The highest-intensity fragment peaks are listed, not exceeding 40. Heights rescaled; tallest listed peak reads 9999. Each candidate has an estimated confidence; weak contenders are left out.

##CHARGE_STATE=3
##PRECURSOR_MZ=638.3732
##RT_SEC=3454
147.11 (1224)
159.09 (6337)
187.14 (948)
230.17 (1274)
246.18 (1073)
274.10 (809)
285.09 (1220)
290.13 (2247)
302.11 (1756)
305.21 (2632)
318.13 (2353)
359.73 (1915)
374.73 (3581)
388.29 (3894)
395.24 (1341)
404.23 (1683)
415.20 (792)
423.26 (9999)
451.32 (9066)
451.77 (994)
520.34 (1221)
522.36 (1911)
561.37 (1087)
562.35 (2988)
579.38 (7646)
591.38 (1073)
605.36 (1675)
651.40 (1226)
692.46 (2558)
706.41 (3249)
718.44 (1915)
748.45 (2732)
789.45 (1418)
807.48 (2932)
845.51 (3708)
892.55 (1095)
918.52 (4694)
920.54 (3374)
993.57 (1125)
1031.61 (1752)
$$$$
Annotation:
451.32 y1
579.38 y2
692.46 y3
993.57 y5
520.34 b2
591.38 b3
706.41 b4
404.23 b5^2+
920.54 b6
561.37 y2-H2O
562.35 y2-NH3
395.24 y4-H2O^2+
451.77 b6-H2O^2+
892.55 a6
274.10 SAD internal
302.11 WD internal
415.20 LWD internal
159.09 imm(W)
305.21 cleaved tag
First choice: K(tmtpro)SADTLWDIQK(tmtpro) - 95% / (tmtpro)-KSADTLWDIQK(tmtpro) - 5%
Theoretical neutral mass: 1912.0915 Da; Protein match: L-lactate dehydrogenase B chain (Ldhb, P16125); Protein positions: 319-329

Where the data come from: The origin of the sample is Mus musculus. Recorded for this sample: material: heart. The enzyme used for digestion was trypsin. Instrument used: Orbitrap Fusion Lumos. Fragmentation used: HCD.